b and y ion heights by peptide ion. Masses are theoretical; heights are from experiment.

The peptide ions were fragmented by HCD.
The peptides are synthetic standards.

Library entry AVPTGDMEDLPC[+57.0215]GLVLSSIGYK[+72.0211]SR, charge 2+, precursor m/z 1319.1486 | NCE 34
1) 171.11|240 "b2"
2) 175.12|352 "y1"
3) 262.15|357 "y2"
4) 426.23|88 "b5"
5) 462.27|315 "y3"
6) 625.33|131 "y4"
7) 682.35|999 "y5"
8) 795.44|242 "y6"
9) 882.47|466 "y7"
10) 916.37|132 "b9"
11) 969.50|788 "y8"
12) 1029.46|124 "b10"
13) 1082.58|958 "y9"
14) 1181.65|510 "y10"
15) 1351.76|268 "y12"

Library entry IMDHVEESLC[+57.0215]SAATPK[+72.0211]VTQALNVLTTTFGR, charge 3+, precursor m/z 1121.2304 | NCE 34
1) 175.12|409 "y1"
2) 232.14|167 "y2"
3) 379.21|119 "y3"
4) 480.26|208 "y4"
5) 497.22|149 "b4"
6) 581.30|282 "y5"
7) 596.29|353 "b5"
8) 682.35|655 "y6"
9) 725.33|225 "b6"
10) 795.44|619 "y7"
11) 854.37|310 "b7"
12) 894.50|215 "y8"
13) 909.51|137 "y16++"
14) 941.40|335 "b8"
15) 1008.55|780 "y9"
16) 1054.49|174 "b9"
17) 1192.67|701 "y11"
18) 1320.73|452 "y12"
19) 1421.77|999 "y13"
20) 1520.84|399 "y14"
21) 1818.01|453 "y16"

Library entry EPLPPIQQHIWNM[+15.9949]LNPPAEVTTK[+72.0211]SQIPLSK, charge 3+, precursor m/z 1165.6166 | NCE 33
1) 227.10|81 "b2"
2) 234.14|247 "y2"
3) 340.19|49 "b3"
4) 444.28|999 "y4"
5) 557.37|98 "y5"
6) 685.42|58 "y6"
7) 772.46|142 "y7"
8) 834.46|635 "y15++"
9) 972.57|40 "y8"
10) 1040.55|54 "b9"
11) 1111.56|126 "b19++"
12) 1153.64|84 "b10"
13) 1174.67|121 "y10"
14) 1339.72|50 "b11"
15) 1424.74|70 "y24++"
16) 1570.87|103 "y14"
17) 1667.92|230 "y15"
18) 1674.87|77 "b29++"

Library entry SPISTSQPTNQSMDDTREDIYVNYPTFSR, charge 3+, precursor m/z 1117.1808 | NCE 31
1) 175.12|259 "y1"
2) 185.09|999 "b2"
3) 262.15|108 "y2"
4) 298.18|900 "b3"
5) 304.16|14 "y5++"
6) 385.21|384 "b4"
7) 409.22|12 "y3"
8) 492.25|43 "y8++"
9) 573.29|243 "b6"
10) 607.32|196 "y5"
11) 701.35|657 "b7"
12) 770.38|185 "y6"
13) 798.40|18 "b8"
14) 880.93|205 "y14++"
15) 884.43|193 "y7"
16) 899.45|25 "b9"
17) 983.49|124 "y8"
18) 1013.49|38 "b10"
19) 1102.49|242 "b20++"
20) 1146.56|68 "y9"
21) 1226.05|26 "y20++"
22) 1259.64|89 "y10"
23) 1359.62|11 "b13"
24) 1544.70|33 "b27++"

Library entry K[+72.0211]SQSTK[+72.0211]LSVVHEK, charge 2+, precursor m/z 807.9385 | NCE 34
1) 147.11|216 "y1"
2) 276.16|196 "y2"
3) 288.16|451 "b2"
4) 413.21|999 "y3"
5) 416.21|457 "b3"
6) 503.25|81 "b4"
7) 512.28|503 "y4"
8) 611.35|169 "y5"
9) 670.36|66 "b11++"
10) 698.38|731 "y6"
11) 707.88|66 "y12++"
12) 804.41|75 "b6"
13) 811.47|395 "y7"
14) 1011.58|379 "y8"
15) 1112.63|412 "y9"
16) 1199.66|504 "y10"
17) 1327.72|209 "y11"
18) 1414.75|265 "y12"

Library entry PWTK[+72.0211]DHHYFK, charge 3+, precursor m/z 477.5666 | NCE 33
1) 147.11|999 "y1"
2) 284.14|317 "b2"
3) 294.18|489 "y2"
4) 297.66|85 "y4++"
5) 366.18|143 "y5++"
6) 419.20|82 "b6++"
7) 457.24|242 "y3"
8) 487.73|190 "b7++"
9) 523.76|184 "y7++"
10) 569.26|118 "b8++"
11) 574.28|350 "y8++"
12) 594.30|332 "y4"
13) 667.32|682 "y9++"
14) 700.33|134 "b5"
15) 731.36|202 "y5"
16) 837.39|351 "b6"
17) 846.39|155 "y6"
18) 974.45|75 "b7"
19) 1046.51|225 "y7"
20) 1147.55|196 "y8"

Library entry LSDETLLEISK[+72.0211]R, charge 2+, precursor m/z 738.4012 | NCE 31
1) 175.12|324 "y1"
2) 201.12|183 "b2"
3) 316.15|217 "b3"
4) 375.24|125 "y2"
5) 409.24|1 "y6++"
6) 445.19|94 "b4"
7) 462.27|336 "y3"
8) 516.31|20 "y8++"
9) 546.24|220 "b5"
10) 575.35|422 "y4"
11) 651.35|1 "b11++"
12) 659.32|106 "b6"
13) 704.39|781 "y5"
14) 772.41|31 "b7"
15) 817.48|999 "y6"
16) 901.45|30 "b8"
17) 930.56|529 "y7"
18) 1014.54|6 "b9"
19) 1031.61|281 "y8"
20) 1160.65|116 "y9"
21) 1275.68|142 "y10"
22) 1301.68|4 "b11"
23) 1362.71|62 "y11"

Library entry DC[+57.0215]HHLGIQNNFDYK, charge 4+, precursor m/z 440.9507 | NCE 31
1) 147.11|741 "y1"
2) 213.11|24 "y3++"
3) 275.59|4 "b4++"
4) 276.06|56 "b2"
5) 286.64|67 "y4++"
6) 310.18|999 "y2"
7) 332.14|61 "b5++"
8) 343.66|27 "y5++"
9) 359.16|22 "b9+++"
10) 360.65|396 "b6++"
11) 397.18|15 "b10+++"
12) 413.12|70 "b3"
13) 417.19|570 "b7++"
14) 425.20|479 "y3"
15) 481.22|368 "b8++"
16) 538.24|250 "b9++"
17) 550.18|121 "b4"
18) 572.27|439 "y4"
19) 595.26|97 "b10++"
20) 663.27|107 "b5"
21) 686.31|38 "y5"
22) 720.29|451 "b6"
23) 726.31|6 "b12++"
24) 743.37|25 "y12++"
25) 800.36|23 "y6"
26) 833.37|204 "b7"
27) 961.43|39 "b8"
28) 1075.47|3 "b9"

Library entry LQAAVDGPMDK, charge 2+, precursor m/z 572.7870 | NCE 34
1) 147.11|74 "y1"
2) 242.15|629 "b2"
3) 262.14|106 "y2"
4) 313.19|210 "b3"
5) 393.18|23 "y3"
6) 490.23|231 "y4"
7) 547.25|759 "y5"
8) 662.28|424 "y6"
9) 761.35|237 "y7"
10) 832.39|369 "y8"
11) 903.42|999 "y9"

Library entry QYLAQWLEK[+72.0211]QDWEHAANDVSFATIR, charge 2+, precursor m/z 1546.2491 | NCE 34
1) 175.12|969 "y1"
2) 292.13|452 "b2"
3) 405.21|370 "b3"
4) 476.25|252 "b4"
5) 694.39|381 "y6"
6) 793.46|999 "y7"
7) 1093.56|349 "y10"
8) 1164.60|666 "y11"
9) 1301.66|333 "y12"

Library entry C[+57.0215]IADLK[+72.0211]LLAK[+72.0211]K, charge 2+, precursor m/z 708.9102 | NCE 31
1) 147.11|840 "y1"
2) 345.16|75 "b3"
3) 347.23|473 "y2"
4) 418.27|432 "y3"
5) 443.74|35 "b7++"
6) 460.19|91 "b4"
7) 531.35|270 "y4"
8) 573.27|35 "b5"
9) 635.86|15 "b10++"
10) 644.43|275 "y5"
11) 844.55|346 "y6"
12) 957.63|165 "y7"
13) 999.55|20 "b8"
14) 1072.66|441 "y8"
15) 1143.70|999 "y9"
16) 1256.78|43 "y10"

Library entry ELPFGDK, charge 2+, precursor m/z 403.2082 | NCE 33
1) 147.11|291 "y1"
2) 243.13|60 "b2"
3) 262.14|211 "y2"
4) 282.14|555 "y5++"
5) 319.16|741 "y3"
6) 466.23|999 "y4"
7) 563.28|753 "y5"

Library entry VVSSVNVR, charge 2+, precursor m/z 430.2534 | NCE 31
1) 175.12|70 "y1"
2) 199.14|206 "b2"
3) 274.19|11 "y2"
4) 286.18|9 "b3"
5) 287.67|2 "y5++"
6) 331.19|14 "y6++"
7) 380.72|10 "y7++"
8) 388.23|36 "y3"
9) 487.30|44 "y4"
10) 574.33|74 "y5"
11) 661.36|999 "y6"
12) 685.39|5 "b7"
13) 760.43|96 "y7"

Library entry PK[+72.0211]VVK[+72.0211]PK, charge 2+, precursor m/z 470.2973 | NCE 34
1) 147.11|819 "y1"
2) 244.17|999 "y2"
3) 298.18|789 "b2"
4) 397.24|488 "b3"
5) 421.77|46 "y6++"
6) 444.28|371 "y3"
7) 496.31|361 "b4"
8) 543.35|244 "y4"
9) 642.42|537 "y5"
10) 696.43|60 "b5"
11) 842.53|385 "y6"